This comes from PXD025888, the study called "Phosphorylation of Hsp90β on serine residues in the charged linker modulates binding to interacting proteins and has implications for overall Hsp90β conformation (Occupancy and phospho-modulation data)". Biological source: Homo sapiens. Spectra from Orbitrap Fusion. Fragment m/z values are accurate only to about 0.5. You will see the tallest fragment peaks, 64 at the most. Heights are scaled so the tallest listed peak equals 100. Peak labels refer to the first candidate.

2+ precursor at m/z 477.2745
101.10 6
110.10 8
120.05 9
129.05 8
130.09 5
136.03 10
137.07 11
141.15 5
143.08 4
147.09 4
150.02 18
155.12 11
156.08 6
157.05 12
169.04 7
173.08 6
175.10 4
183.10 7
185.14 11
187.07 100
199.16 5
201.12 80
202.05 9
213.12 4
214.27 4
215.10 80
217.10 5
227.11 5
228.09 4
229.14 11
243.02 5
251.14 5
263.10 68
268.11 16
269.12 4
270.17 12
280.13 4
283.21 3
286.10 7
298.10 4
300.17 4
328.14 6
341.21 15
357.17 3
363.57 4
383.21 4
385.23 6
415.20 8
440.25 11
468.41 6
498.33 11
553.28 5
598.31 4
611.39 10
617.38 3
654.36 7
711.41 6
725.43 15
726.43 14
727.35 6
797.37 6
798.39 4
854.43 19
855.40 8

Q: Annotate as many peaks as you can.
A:
y1-H2O 137.07
y1 155.12
a2 201.12
b2 229.14
y2 270.17
b3 300.17
y3 341.21
b4-H2O 383.21
y4 440.25
y5 553.28
y6 654.36
y7 725.43

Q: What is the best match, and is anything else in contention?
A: DIATIVADK(+8.01) 0.99

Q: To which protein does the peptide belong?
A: Ribosome maturation protein SBDS (SBDS, Q9Y3A5), residues 110 to 118.

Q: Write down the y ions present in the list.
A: y1, y2, y3, y4, y5, y6 and y7.